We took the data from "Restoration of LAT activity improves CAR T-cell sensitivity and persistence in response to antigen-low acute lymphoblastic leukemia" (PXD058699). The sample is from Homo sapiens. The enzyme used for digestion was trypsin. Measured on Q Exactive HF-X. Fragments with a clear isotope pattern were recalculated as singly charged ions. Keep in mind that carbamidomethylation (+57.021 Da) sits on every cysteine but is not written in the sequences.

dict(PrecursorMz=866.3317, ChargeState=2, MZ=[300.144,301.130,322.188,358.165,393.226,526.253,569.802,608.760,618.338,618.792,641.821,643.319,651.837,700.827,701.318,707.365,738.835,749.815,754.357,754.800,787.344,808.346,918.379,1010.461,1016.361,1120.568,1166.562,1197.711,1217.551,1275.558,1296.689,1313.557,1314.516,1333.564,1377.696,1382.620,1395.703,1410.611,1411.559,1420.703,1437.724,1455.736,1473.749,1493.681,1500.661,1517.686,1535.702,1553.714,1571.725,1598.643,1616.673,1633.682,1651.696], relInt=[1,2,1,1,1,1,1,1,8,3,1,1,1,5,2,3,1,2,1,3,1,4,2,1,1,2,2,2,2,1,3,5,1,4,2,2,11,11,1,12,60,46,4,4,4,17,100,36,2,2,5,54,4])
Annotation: 301.13 b2+, 322.19 y2+, 393.23 y3+, 526.25 b4-H3PO4+, 618.34 y5+, 1010.46 y8-H3PO4+, 1016.36 b7-H3PO4+, 1166.56 y9-H3PO4+, 1333.56 y10-H3PO4+
Top candidate: YHS[Phospho]RS[Phospho]RS[Phospho]PQAFR
Estimated probability: 70%
Precursor neutral mass: 1730.649 Da